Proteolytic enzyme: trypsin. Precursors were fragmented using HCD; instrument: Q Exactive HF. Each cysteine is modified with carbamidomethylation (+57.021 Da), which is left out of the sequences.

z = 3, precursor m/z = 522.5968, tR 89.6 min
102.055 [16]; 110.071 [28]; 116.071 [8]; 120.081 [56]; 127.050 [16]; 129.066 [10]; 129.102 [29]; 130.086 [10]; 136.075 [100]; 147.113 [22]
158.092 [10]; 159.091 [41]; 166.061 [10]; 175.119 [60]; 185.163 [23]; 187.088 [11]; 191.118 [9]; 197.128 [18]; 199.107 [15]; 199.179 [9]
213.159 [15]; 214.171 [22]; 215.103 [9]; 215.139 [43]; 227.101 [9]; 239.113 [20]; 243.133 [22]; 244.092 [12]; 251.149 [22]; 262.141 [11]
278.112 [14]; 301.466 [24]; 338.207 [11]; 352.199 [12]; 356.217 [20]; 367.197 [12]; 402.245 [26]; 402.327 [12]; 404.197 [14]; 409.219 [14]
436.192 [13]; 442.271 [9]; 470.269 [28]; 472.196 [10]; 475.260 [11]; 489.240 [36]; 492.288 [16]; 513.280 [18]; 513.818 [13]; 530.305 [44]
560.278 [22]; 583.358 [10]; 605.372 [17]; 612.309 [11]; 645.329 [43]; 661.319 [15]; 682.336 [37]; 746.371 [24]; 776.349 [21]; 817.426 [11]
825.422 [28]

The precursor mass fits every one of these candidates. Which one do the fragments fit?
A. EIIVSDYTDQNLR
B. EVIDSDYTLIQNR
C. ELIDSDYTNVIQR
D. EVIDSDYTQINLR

A, sequence EIIVSDYTDQNLR. Matched b and y ions: 7 for A, 2 for B, 3 for C and 2 for D.

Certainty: firm
Peak assignments: 175.119: y1, 402.245: y3, 530.305: y4, 645.329: y5, 746.371: y6, 404.197: y10+++, 243.133: b2, 356.217: b3, 158.092: y1-NH3, 513.280: y4-NH3, 338.207: b3-H2O, 102.055: a1, 215.139: a2, 136.075: imm(Y)
Probably co-isolated: IHLQLWDTAGQER/3 at m/z 522.94, with 251.149: b2, 489.240: y4, 492.288: b4, 560.278: y5, 605.372: b5, 776.349: y7